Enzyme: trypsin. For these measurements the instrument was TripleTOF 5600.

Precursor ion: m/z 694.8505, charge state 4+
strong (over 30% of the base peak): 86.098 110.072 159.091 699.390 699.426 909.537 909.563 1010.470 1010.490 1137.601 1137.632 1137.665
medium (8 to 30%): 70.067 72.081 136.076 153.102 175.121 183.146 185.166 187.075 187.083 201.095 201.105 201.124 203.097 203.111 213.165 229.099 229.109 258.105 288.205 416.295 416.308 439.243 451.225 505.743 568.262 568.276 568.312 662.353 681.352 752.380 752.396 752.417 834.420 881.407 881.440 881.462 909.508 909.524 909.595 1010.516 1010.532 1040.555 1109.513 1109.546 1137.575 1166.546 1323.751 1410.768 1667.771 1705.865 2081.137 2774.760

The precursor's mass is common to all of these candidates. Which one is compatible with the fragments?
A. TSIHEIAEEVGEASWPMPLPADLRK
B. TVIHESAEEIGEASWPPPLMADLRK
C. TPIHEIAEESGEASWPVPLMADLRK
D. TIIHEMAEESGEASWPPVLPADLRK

Choice A, TSIHEIAEEVGEASWPMPLPADLRK. Tally of matched b and y ions: 15 for A, 8 for B, 1 for C and 2 for D.

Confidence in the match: 0.99
Explained peaks:
| m/z | ion |
|---|---|
| 416.295 | y3 |
| 699.426 | y6 |
| 909.563 | y8 |
| 1137.632 | y10 |
| 662.353 | y11^2 |
| 1410.768 | y12 |
| 834.420 | y15^2 |
| 568.276 | b5 |
| 681.352 | b6 |
| 752.396 | b7 |
| 881.440 | b8 |
| 1010.470 | b9 |
| 505.743 | b9^2 |
| 1109.546 | b10 |
| 1166.546 | b11 |
| 201.105 | int. PM-CO |
| 201.124 | int. SI |
| 229.099 | int. PM |
| 70.067 | P immonium |
| 72.081 | V immonium |
| 86.098 | L/I immonium |
| 110.072 | H immonium |
| 159.091 | W immonium |